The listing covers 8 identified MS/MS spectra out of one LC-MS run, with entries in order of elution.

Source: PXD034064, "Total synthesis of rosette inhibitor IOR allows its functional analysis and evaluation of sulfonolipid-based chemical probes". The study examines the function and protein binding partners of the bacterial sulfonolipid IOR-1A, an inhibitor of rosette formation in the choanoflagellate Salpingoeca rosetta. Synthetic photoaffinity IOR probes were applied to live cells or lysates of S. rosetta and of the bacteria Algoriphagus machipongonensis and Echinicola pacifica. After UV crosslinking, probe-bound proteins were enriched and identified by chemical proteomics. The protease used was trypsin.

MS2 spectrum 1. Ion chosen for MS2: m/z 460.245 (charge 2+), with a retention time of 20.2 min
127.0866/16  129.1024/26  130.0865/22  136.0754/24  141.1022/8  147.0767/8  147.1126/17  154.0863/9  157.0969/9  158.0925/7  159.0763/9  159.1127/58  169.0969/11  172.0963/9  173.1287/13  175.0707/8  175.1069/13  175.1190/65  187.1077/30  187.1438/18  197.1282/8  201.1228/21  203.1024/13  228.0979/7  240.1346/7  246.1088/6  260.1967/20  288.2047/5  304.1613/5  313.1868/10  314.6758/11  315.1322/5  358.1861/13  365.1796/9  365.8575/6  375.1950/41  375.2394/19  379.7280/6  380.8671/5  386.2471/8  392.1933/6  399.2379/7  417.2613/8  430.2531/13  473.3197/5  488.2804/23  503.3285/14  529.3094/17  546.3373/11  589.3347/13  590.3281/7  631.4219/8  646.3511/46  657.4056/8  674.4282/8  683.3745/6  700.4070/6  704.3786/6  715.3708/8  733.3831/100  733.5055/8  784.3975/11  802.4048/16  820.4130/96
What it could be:
1. VSSGTIAER, probability 0.99
Calculated monoisotopic mass: 918.4771 Da
Protein's organism: Echinicola pacifica
Order not fixed by the main ion series: none
Ions assigned:
733.38	y7
820.41	y8
175.12	y1
159.11	a2
646.35	y6
375.20	y3
187.11	b2
488.28	y4
802.40	y8-H2O
589.33	y5
358.19	y7-H2O++
314.68	y6-H2O++
169.10	b2-H2O
159.08	internal GT
147.08	internal SS-CO
175.07	internal SS
715.37	y7-H2O
228.10	internal SGT-H2O
158.09	y1-NH3
246.11	internal SGT
304.16	y2

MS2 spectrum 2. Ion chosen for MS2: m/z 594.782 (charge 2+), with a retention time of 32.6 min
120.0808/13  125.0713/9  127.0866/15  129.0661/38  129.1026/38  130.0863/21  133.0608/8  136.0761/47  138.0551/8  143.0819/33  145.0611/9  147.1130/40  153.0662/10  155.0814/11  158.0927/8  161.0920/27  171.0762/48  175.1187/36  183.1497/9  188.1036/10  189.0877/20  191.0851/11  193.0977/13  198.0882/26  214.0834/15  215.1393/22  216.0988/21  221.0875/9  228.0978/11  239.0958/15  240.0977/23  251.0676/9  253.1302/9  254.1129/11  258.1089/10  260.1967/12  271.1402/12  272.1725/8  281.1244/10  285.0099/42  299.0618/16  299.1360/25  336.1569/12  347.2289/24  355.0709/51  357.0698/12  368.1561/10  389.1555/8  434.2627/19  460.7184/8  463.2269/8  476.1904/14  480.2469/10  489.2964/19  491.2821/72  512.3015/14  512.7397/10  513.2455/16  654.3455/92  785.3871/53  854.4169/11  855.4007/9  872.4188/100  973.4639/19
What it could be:
1. AGSTSMYGSSLK, probability 0.99
Calculated monoisotopic mass: 1187.5492 Da
Protein's organism: Echinicola pacifica
Order not fixed by the main ion series: A1-G2
Ions assigned:
872.42	y8
654.35	y6
491.28	y5
785.39	y7
171.08	internal ST-H2O
136.08	imm. Y
147.11	y1
129.10	y1-H2O
129.07	b2
161.09	internal ST-CO
198.09	b3-H2O
299.14	b4-H2O
347.23	y3
130.09	y1-NH3
216.10	b3
189.09	internal ST
973.46	y9
434.26	y4
260.20	y2
188.10	a3
145.06	internal GS

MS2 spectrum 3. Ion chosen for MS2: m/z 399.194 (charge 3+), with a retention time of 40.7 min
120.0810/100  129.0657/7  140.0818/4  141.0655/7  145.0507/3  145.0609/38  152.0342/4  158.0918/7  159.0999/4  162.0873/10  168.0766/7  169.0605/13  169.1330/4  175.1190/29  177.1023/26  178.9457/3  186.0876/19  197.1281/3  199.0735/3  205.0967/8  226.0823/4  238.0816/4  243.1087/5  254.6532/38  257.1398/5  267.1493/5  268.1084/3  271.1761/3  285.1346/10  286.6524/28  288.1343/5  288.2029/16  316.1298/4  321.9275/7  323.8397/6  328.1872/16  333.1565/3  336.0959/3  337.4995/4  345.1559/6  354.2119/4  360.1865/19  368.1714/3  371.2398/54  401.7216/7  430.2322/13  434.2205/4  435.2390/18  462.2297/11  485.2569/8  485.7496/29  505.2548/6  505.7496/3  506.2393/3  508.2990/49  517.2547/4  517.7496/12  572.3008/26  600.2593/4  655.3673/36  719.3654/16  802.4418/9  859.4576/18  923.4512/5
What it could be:
1. SGQGFFHM(ox)IR, probability 0.99
Calculated monoisotopic mass: 1194.5604 Da
Protein's organism: Echinicola pacifica
Order not fixed by the main ion series: S1-G2, G4-F5
Ions assigned:
120.08	imm. F
371.24	y3-CH4SO
508.30	y4-CH4SO
254.65	y4-CH4SO++
145.06	b2
655.37	y5-CH4SO
175.12	y1
286.65	y4++
572.30	y4
360.19	y5++
435.24	y3
859.46	y7-CH4SO
719.37	y5
288.20	y2
328.19	y5-CH4SO++
430.23	y7-CH4SO++
517.75	y8-NH3++
462.23	y7++
158.09	y1-NH3
243.11	internal GQG
923.45	y7
271.18	y2-NH3
333.16	internal QGF

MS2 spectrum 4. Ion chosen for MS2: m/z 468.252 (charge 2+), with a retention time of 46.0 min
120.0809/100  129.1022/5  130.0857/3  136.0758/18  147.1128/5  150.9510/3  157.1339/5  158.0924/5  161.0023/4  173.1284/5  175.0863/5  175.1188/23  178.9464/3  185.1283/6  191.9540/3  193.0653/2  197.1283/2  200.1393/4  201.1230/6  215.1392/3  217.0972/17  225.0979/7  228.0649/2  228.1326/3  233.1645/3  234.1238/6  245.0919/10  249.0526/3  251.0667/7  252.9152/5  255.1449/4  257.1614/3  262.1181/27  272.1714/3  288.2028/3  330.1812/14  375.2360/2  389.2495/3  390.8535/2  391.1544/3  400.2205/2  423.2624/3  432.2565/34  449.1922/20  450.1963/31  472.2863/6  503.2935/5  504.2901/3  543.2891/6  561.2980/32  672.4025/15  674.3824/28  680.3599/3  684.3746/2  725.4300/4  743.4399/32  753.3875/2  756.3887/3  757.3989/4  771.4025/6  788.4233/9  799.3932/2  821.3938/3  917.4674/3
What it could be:
1. FNIEGTVR, probability 0.99
Calculated monoisotopic mass: 934.4872 Da
Protein's organism: Echinicola pacifica
Order not fixed by the main ion series: T6-V7
Ions assigned:
120.08	imm. F
432.26	y4
561.30	y5
674.38	y6
262.12	b2
175.12	y1
245.09	b2-NH3
788.42	y7
201.12	internal TV
234.12	a2
771.40	y7-NH3
543.29	y5-H2O
158.09	y1-NH3
173.13	internal TV-CO
200.14	internal NI-CO
228.13	internal NI
257.16	y2-NH3
375.24	y3

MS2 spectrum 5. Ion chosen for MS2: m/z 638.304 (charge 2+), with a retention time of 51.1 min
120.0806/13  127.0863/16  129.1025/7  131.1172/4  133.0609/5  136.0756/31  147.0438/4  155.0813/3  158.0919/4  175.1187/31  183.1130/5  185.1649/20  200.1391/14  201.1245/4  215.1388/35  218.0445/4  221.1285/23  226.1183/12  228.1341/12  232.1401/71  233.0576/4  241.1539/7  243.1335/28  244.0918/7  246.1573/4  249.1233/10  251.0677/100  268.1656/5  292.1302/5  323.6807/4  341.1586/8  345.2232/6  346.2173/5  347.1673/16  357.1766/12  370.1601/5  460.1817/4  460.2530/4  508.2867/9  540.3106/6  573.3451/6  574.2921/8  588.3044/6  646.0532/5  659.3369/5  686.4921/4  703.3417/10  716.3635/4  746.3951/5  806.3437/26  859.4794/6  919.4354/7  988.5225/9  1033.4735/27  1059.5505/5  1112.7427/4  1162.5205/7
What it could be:
1. IENLCENLDGR, probability 0.90
Protein's organism: Echinicola pacifica
Ions assigned:
232.14	y2
215.14	a2
175.12	y1
243.13	b2
1033.47	y9
806.34	y7
347.17	y3
200.14	internal NL-CO
357.18	b3
228.13	internal NL
703.34	y6
574.29	y5
244.09	internal EN
919.44	y8
1162.52	y10
460.25	y4
233.06	internal CE
158.09	y1-NH3

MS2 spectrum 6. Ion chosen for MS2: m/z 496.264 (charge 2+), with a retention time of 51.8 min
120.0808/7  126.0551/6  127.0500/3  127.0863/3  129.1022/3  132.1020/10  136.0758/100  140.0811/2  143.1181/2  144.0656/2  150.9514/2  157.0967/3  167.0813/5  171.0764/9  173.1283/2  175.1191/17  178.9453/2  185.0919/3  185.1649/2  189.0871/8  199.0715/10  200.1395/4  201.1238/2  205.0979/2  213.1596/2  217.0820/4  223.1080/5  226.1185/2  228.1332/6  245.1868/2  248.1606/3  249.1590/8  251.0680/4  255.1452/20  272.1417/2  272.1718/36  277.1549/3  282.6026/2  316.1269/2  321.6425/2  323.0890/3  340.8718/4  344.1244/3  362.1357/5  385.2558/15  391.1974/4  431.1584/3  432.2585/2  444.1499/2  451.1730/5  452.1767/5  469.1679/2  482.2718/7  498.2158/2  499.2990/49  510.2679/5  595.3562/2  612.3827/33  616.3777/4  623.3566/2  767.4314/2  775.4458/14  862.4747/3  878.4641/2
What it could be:
1. ESYLNIPR, probability 0.99
Calculated monoisotopic mass: 990.5134 Da
Protein's organism: Echinicola pacifica
Order not fixed by the main ion series: none
Ions assigned:
136.08	imm. Y
499.30	y4
272.17	y2
612.38	y5
255.15	y2-NH3
175.12	y1
385.26	y3
775.45	y6
199.07	b2-H2O
189.09	a2
249.16	internal YL-CO
482.27	y4-NH3
228.13	internal LN
362.14	b3-H2O
200.14	internal LN-CO
391.20	internal YLN
217.08	b2
862.47	y7
277.15	internal YL
595.36	y5-NH3

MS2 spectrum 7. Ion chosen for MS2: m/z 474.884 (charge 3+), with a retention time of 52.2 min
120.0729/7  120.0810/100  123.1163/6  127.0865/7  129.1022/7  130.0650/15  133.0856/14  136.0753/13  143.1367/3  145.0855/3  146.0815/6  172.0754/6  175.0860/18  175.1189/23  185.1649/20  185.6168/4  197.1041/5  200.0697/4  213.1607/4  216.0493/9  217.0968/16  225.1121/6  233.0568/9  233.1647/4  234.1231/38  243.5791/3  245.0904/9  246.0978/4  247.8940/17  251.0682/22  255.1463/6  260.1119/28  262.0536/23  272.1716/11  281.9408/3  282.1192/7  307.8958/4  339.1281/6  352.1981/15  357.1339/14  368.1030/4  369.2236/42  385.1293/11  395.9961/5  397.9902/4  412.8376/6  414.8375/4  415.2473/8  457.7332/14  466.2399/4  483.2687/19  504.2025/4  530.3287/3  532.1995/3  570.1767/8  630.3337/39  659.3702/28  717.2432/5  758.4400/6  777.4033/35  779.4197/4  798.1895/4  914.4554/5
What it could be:
1. NFCGSHFFNPPR, probability 0.90
Protein's organism: Echinicola pacifica
Ions assigned:
120.08	imm. F
369.22	y3
630.33	y5
234.12	a2
777.40	y6
175.12	y1
483.27	y4
352.20	y3-NH3
457.73	y7++
272.17	y2
385.13	internal CGSH
245.09	b2-NH3
282.12	internal GSH
255.15	y2-NH3
914.46	y7
466.24	y4-NH3

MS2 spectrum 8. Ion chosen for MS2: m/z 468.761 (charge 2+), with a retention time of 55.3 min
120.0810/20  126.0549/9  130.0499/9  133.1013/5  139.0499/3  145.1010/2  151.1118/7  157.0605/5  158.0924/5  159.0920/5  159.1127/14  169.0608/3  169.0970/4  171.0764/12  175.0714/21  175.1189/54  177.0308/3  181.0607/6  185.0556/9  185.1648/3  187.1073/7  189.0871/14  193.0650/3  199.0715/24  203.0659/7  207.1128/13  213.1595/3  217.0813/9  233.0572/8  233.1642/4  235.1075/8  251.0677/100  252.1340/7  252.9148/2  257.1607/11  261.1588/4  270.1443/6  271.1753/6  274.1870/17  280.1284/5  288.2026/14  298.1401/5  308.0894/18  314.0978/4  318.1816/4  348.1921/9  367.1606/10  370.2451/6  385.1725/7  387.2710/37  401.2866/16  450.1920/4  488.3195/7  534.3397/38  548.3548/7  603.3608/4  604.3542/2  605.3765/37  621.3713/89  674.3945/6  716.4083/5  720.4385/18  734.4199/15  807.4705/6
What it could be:
1. ESVSFLVR, probability 0.99
Calculated monoisotopic mass: 935.5076 Da
Order not fixed by the main ion series: none
Ions assigned:
621.37	y5
175.12	y1
534.34	y4
387.27	y3
199.07	b2-H2O
120.08	imm. F
720.44	y6
274.19	y2
159.11	internal SV-CO
189.09	a2
207.11	internal SF-CO
257.16	y2-NH3
217.08	b2
348.19	internal SFL
235.11	internal SF
385.17	b4-H2O
187.11	internal SV
807.47	y7
370.25	y3-NH3
298.14	b3-H2O
158.09	y1-NH3
233.16	internal FL-CO
261.16	internal FL
169.10	internal SV-H2O
603.36	y5-H2O
213.16	internal LV
185.16	internal LV-CO
Likely interfering peptide: DSEGFIIR (2+), giving b2 203.07, y2 288.20, y3 401.29, y4 548.35, y5 605.38, y6 734.42